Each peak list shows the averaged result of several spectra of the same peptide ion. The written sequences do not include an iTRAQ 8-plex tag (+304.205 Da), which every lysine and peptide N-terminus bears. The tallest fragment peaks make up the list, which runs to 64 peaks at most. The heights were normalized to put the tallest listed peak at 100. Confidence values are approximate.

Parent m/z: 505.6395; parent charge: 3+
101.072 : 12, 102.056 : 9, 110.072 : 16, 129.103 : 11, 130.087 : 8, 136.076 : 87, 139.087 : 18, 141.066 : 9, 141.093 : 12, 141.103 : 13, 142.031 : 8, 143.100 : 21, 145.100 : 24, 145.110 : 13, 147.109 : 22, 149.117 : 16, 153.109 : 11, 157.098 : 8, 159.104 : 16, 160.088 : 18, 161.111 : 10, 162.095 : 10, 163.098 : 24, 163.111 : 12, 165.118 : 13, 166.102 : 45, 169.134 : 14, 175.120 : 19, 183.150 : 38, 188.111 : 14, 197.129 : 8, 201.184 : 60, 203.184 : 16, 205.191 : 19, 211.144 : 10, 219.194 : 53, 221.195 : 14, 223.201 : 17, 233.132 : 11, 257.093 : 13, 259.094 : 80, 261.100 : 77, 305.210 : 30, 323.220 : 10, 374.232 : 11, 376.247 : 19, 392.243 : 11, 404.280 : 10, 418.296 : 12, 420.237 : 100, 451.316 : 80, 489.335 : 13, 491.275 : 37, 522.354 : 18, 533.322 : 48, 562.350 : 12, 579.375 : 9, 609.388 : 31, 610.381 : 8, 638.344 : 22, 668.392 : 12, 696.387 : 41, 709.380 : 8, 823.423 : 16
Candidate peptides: {"DIYPISAK": 0.99}
Bonds covered: 6 of 7
Organism: Escherichia coli
Order not fixed by the main ion series: P4-I5
Labelled peaks:
* 136.08 = immonium Y
* 305.21 = cleaved tag
* 392.24 = a_1
* 420.24 = b_1
* 451.32 = y_1
* 522.35 = y_2
* 533.32 = b_2
* 609.39 = y_3
* 610.38 = y_3 M+1
* 668.39 = a_3
* 696.39 = b_3

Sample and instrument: Sample from Escherichia coli. Peptides were fragmented with HCD.